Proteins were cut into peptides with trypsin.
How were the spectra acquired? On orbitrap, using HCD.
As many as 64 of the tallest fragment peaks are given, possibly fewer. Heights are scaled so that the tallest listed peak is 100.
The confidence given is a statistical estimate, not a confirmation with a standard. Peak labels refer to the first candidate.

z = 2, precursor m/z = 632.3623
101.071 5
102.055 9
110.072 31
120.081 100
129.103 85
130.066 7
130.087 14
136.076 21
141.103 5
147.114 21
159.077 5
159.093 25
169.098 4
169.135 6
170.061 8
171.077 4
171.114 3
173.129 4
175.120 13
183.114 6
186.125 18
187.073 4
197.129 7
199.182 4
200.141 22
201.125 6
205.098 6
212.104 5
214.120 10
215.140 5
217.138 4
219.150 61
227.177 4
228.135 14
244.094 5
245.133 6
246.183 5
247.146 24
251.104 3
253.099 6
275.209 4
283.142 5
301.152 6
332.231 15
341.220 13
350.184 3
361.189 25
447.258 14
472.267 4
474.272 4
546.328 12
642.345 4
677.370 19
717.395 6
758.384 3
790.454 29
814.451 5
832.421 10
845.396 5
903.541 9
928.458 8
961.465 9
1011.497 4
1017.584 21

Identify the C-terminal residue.
Lysine (K)

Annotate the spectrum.
y1 at 147.114; y2 at 275.209; y3 at 332.231; y4 at 447.258; y5 at 546.328; y6 at 677.370; y7 at 790.454; y8 at 903.541; y9 at 1017.584; b2 at 247.146; b3 at 361.189; b4 at 474.272; y1-H2O at 129.103; y1-NH3 at 130.087; a2 at 219.150; int. GK at 186.125; int. IL-CO at 199.182; int. NI-CO at 200.141; int. VN at 214.120; int. LM-CO at 217.138; int. IL at 227.177; int. NI at 228.135; int. LM at 245.133; int. DGK at 301.152; int. NIL at 341.220; F immonium at 120.081

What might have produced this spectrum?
{"FVNILMVDGKK": "99%"}

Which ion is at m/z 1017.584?
mz=1017.584; ion=y9; description=the last 9 residues (NILMVDGKK), charge 1+